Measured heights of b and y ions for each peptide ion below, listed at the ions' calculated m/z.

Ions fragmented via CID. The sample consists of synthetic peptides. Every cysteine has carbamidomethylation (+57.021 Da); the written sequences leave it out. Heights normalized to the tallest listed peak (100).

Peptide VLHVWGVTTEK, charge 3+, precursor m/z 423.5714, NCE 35
147.113:1 <y1>
189.105:1 <y3 2+>
213.160:3 <b2>
225.147:1 <b4 2+>
239.629:18 <y4 2+>
276.155:7 <y2>
289.163:7 <y5 2+>
318.187:37 <b5 2+>
346.698:13 <b6 2+>
350.219:10 <b3>
377.203:25 <y3>
396.232:43 <b7 2+>
410.714:4 <y7 2+>
446.756:6 <b8 2+>
449.287:5 <b4>
460.248:8 <y8 2+>
478.251:100 <y4>
497.279:1 <b9 2+>
528.777:33 <y9 2+>
561.801:6 <b10 2+>
577.319:12 <y5>
585.319:42 <y10 2+>
634.341:24 <y6>
635.366:17 <b5>
692.388:33 <b6>
791.456:14 <b7>
820.420:2 <y7>

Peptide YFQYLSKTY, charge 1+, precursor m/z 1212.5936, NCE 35
411.224:3 <y3>
439.198:12 <b3>
498.256:6 <y4>
602.261:16 <b4>
611.340:6 <y5>
715.345:29 <b5>
774.403:10 <y6>
802.377:20 <b6>
902.462:3 <y7>
930.472:16 <b7>
1031.520:100 <b8>
1049.530:3 <y8>

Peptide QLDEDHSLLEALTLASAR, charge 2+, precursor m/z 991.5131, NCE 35
333.188:17 <y3>
404.225:33 <y4>
517.309:25 <y5>
579.348:33 <y11 2+>
601.246:42 <b5>
618.357:50 <y6>
626.296:17 <b11 2+>
682.838:17 <b12 2+>
691.394:67 <y13 2+>
731.441:33 <y7>
733.362:25 <b13 2+>
738.305:17 <b6>
748.907:42 <y14 2+>
789.904:17 <b14 2+>
802.478:75 <y8>
813.428:58 <y15 2+>
825.337:25 <b7>
868.939:17 <b16 2+>
870.942:42 <y16 2+>
904.457:33 <b17 2+>
927.484:67 <y17 2+>
931.521:100 <y9>
938.421:42 <b8>
1044.605:67 <y10>
1051.505:17 <b9>
1157.689:33 <y11>
1180.548:17 <b10>
1244.721:75 <y12>
1251.585:17 <b11>
1364.669:33 <b12>
1381.780:50 <y13>
1465.717:8 <b13>
1496.807:17 <y14>
1649.838:8 <b15>
1740.876:8 <y16>

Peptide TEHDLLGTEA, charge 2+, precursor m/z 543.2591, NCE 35
219.098:6 <y2>
231.098:2 <b2>
298.637:1 <b5 2+>
320.145:3 <y3>
368.156:1 <b3>
377.167:12 <y4>
434.214:3 <b8 2+>
483.183:2 <b4>
490.251:100 <y5>
498.735:84 <b9 2+>
596.267:11 <b5>
709.352:37 <b6>
766.373:7 <b7>
867.421:23 <b8>
996.463:1 <b9>